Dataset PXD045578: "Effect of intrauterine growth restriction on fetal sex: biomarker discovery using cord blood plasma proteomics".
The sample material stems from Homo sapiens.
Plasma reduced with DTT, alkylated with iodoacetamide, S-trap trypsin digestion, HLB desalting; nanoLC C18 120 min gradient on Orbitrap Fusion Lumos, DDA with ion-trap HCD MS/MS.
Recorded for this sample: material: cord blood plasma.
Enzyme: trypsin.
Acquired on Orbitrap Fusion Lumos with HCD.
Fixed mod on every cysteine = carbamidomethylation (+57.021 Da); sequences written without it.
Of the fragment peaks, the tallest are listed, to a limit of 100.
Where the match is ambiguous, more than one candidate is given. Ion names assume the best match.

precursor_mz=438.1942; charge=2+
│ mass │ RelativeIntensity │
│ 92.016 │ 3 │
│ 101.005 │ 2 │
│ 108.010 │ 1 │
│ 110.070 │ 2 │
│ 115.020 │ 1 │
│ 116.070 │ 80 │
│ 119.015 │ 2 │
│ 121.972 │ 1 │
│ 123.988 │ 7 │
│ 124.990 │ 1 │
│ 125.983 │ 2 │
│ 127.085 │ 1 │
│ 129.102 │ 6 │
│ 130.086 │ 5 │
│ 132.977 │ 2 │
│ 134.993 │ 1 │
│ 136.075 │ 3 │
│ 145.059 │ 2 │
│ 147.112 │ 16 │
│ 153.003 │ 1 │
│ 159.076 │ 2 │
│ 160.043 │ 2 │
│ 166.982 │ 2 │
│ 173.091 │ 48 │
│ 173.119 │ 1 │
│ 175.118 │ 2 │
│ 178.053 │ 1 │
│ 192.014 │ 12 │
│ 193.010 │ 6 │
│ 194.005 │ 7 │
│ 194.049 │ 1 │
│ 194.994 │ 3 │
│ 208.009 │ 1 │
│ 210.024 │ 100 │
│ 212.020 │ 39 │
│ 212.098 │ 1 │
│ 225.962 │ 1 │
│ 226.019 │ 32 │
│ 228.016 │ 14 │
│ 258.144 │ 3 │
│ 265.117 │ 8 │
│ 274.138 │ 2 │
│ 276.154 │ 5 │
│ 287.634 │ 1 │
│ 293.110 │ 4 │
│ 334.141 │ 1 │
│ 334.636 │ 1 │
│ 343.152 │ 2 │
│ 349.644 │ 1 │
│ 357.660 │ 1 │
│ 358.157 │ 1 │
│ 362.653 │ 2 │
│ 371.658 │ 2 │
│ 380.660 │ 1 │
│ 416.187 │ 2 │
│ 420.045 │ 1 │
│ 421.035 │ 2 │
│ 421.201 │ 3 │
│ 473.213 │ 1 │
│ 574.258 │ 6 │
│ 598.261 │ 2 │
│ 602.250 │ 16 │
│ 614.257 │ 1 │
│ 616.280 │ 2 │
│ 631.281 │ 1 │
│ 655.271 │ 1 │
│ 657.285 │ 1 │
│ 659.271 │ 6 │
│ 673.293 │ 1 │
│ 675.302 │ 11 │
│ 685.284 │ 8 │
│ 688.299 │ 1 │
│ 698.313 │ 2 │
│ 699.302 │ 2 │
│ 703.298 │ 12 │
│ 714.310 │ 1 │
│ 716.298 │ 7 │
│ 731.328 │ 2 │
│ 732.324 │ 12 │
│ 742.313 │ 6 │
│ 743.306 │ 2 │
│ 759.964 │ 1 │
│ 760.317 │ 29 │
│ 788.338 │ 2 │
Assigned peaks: y1 +P = 116.070 | y2 +G = 173.091 | y3 +T = 274.138 | y7 = 731.328 | b2 +SG = 145.059 | b4 +DR = 416.187 | b6 +GE = 602.250 | b7 +T = 703.298 | b8 +G = 760.317 | b8^2 = 380.660 | b7-H2O = 685.284 | b8-H2O = 742.313 | b8-H2O^2 = 371.658 | a6 = 574.258 | a7 = 675.302 | a8 = 732.324
Sequences that fit:
- SGDRGETGP: near certain, 99%
Calculated mass: 874.3781 Da
Precursor error: -4.8 ppm
Explained intensity: 40%
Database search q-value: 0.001
Taxon: Homo sapiens
Neutral mass: 874.374 Da
Specificity: one end was not made by the enzyme
Order taken from the database: S1-G2, D3-R4, G5-E6